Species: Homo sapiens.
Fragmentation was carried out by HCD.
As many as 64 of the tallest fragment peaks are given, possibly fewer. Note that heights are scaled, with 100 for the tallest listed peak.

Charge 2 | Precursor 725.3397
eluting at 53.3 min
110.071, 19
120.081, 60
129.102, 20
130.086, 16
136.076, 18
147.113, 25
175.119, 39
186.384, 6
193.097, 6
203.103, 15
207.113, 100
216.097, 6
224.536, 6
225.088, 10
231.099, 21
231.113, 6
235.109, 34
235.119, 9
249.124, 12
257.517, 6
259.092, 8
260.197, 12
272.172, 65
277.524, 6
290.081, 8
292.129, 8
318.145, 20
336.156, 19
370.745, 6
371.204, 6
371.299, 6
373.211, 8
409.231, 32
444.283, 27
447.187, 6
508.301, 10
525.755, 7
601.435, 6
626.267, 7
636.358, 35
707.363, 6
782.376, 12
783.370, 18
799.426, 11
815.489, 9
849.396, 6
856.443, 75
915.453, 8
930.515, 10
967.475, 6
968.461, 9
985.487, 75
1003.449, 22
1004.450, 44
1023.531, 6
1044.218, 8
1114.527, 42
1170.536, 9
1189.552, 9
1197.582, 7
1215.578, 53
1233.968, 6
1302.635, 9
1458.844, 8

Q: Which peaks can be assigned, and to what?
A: 175.119 (y1+), 272.172 (y2+), 409.231 (y3+), 508.301 (y4+), 636.358 (y5+), 799.426 (y6+), 856.443 (y7+), 985.487 (y8+), 1114.527 (y9+), 1215.578 (y10+), 235.109 (b2+), 336.156 (b3+), 967.475 (y8-H2O+), 968.461 (y8-NH3+), 318.145 (b3-H2O+), 447.187 (b4-H2O+), 207.113 (a2+), 203.103 (int TE-CO), 231.099 (int TE), 231.113 (int FT-H2O), 235.119 (int HP), 249.124 (int FT), 259.092 (int EE), 292.129 (int YQ), 110.071 (imm H), 120.081 (imm F), 136.076 (imm Y)

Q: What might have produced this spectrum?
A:
* SFTEEGYQVHPR [confident, 99%]

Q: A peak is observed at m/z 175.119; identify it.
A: The peak at m/z 175.119 is the ion y1+, which here means the last residue (R), charge 1+.

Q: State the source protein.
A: Glutamate receptor ionotropic, NMDA 2A (GRIN2A, Q12879), residues 349 to 360.